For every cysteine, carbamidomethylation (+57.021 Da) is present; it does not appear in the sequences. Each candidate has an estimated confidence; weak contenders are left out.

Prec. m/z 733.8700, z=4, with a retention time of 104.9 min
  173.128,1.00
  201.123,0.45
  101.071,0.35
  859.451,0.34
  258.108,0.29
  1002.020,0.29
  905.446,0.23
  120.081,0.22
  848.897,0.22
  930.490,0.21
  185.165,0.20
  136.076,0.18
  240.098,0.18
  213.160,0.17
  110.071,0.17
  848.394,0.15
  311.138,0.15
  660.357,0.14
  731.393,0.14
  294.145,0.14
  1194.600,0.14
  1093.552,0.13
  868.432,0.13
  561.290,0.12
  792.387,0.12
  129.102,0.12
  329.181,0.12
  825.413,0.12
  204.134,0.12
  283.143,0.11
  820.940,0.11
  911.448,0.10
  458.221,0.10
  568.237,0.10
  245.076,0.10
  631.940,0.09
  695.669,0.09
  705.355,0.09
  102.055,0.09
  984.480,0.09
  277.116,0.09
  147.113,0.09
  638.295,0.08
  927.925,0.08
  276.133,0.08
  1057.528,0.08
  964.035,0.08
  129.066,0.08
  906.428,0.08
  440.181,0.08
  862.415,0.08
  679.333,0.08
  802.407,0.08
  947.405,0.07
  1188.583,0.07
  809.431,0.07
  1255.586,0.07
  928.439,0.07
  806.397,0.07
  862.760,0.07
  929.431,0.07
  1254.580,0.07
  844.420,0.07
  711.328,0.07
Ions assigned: 101.071 -> immonium Q, 102.055 -> immonium E, 110.071 -> immonium H, 129.066 -> int(AG), 129.102 -> y1-H2O+, 136.076 -> immonium Y, 147.113 -> y1+, 173.128 -> a2+, 201.123 -> b2+, 204.134 -> y2+, 240.098 -> int(QE-H2O), 245.076 -> int(DE), 258.108 -> int(QE), 329.181 -> b3+, 458.221 -> b4+, 561.290 -> y5+, 660.357 -> y6+, 731.393 -> y7+, 792.387 -> y22+++, 820.940 -> y16++, 825.413 -> y23+++, 859.451 -> y9+, 868.432 -> y24+++, 911.448 -> b16-NH3++, 929.431 -> b8+, 930.490 -> y10+, 1002.020 -> y19++, 1057.528 -> y20-NH3++, 1093.552 -> y11+, 1194.600 -> y12+
Candidates, best first:
* SLQEVDEQPQHPLHVTYAGAAVDELGK at M+1 - strong
Theoretical neutral mass: 2930.4410 Da
Protein match: Phosphatidylethanolamine-binding protein 1 (PEBP1, P30086)
Taxon: Homo sapiens
Measured neutral mass: 2931.451 Da (M+1 peak)
Residues the ladder does not order: S1-L2, D6-Q8, P9-H11, P12-V15, G19-A20, D23-L25

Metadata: The sample comes from Homo sapiens. Fragmentation used: HCD.